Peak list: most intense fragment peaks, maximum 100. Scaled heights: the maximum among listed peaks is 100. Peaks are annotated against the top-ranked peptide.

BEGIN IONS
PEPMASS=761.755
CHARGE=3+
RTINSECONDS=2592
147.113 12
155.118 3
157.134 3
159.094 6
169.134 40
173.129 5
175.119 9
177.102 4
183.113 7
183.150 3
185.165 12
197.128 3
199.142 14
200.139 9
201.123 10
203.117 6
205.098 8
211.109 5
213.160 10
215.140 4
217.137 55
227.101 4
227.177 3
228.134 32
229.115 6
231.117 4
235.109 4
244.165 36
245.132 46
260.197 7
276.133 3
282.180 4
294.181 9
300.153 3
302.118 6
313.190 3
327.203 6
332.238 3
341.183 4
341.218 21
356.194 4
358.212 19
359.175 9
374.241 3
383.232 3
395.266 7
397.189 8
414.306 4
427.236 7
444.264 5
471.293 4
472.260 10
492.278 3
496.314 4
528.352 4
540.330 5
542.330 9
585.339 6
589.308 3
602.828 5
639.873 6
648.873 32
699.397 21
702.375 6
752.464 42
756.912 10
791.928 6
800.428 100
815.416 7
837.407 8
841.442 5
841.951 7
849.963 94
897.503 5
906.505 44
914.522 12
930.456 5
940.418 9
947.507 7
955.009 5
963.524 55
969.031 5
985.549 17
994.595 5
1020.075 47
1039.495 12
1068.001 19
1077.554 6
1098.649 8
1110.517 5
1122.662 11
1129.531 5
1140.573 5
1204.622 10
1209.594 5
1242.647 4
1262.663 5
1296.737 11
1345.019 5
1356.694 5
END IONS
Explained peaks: y14++ at 800.428 | y15++ at 849.963 | a2 at 217.137 | b17++ at 963.524 | y18++ at 1020.075 | b2 at 245.132 | y16++ at 906.505 | y7 at 752.464 | y2 at 244.165 | int. LN at 228.134 | y12++ at 699.397 | int. LNL at 341.218 | b3 at 358.212 | int. LV-CO at 185.165 | y1 at 147.113 | y10 at 1122.662 | int. LV at 213.160 | b4 at 472.260 | y13++ at 756.912 | int. MLN at 359.175 | int. LN-CO at 200.139 | y5 at 542.330 | int. PLAL at 395.266 | y15-NH3++ isotope at 841.951 | b5 at 585.339 | int. NLV at 327.203 | y16-H2O++ at 897.503 | y9 at 994.595 | a4 at 444.264 | b17-NH3++ at 955.009 | y15-NH3++ at 841.442 | y4 at 471.293 | int. PLA at 282.180 | y3-NH3 at 341.183 | int. FQ at 276.133
Candidate: LMLNLVSDFQQNKPLALNPK (prob. 0.99)
PTMs: none
Chemical formula: C103H171N27O29S
Calculated monoisotopic mass: 2282.2457 Da
Matched intensity: 62%
Residues the ladder does not order: L1-M2, F9-Q10, N12-K13, P14-L15

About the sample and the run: The sample was obtained from Arabidopsis thaliana. Experimental condition: strain: PSB-D; material: cell suspension culture. Digestion was done with trypsin. MS used: Q Exactive.